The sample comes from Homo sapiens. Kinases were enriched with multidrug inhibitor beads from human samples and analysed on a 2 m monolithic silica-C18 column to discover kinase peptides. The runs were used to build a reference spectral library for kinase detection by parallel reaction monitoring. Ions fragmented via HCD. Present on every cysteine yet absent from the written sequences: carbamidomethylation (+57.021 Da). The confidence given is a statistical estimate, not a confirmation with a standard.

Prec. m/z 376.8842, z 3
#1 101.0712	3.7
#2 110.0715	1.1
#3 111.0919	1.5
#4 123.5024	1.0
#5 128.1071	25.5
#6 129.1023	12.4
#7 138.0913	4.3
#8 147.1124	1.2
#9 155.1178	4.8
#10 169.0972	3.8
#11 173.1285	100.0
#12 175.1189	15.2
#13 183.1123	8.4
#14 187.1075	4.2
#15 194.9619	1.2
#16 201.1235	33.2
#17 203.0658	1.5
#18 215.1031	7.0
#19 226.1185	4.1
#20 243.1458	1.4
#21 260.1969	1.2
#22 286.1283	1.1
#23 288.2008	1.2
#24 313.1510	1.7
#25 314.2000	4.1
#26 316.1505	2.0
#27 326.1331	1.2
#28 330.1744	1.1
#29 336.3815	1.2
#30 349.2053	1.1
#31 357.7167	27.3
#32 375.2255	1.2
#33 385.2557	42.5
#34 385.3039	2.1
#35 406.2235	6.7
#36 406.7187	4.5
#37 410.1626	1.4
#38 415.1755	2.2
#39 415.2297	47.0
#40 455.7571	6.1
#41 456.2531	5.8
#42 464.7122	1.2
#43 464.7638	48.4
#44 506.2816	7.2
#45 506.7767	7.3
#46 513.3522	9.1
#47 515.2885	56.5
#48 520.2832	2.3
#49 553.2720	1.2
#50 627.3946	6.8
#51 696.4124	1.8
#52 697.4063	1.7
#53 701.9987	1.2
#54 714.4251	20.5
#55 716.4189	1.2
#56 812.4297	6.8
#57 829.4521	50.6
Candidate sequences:
- VTVDSNKPIR [99%]
Calculated mass: 1127.6299 Da
Cleavages seen: 9 of 9
Protein match: STE20-like serine/threonine-protein kinase (SLK, Q9H2G2)
Position in protein: 292-301
Protein's organism: Homo sapiens
Observed mass: 1127.631 Da
Residues whose order the peaks leave open: none
Explained peaks: 173.1285 [a2], 175.1189 [y1], 183.1123 [b2-H2O], 187.1075 [int(VD-CO)], 201.1235 [b2], 203.0658 [int(DS)], 215.1031 [int(VD)], 243.1458 [int(NK)], 288.2008 [y2], 314.2000 [y5 2+], 316.1505 [int(TVD)], 330.1744 [int(SNK)], 349.2053 [y6-NH3 2+], 357.7167 [y6 2+], 385.2557 [y3], 406.2235 [y7-H2O 2+], 406.7187 [y7-NH3 2+], 415.2297 [y7 2+], 455.7571 [y8-H2O 2+], 456.2531 [y8-NH3 2+], 464.7638 [y8 2+], 506.2816 [y9-H2O 2+], 506.7767 [y9-NH3 2+], 513.3522 [y4], 515.2885 [y9 2+], 627.3946 [y5], 696.4124 [y6-H2O], 714.4251 [y6], 812.4297 [y7-NH3], 829.4521 [y7]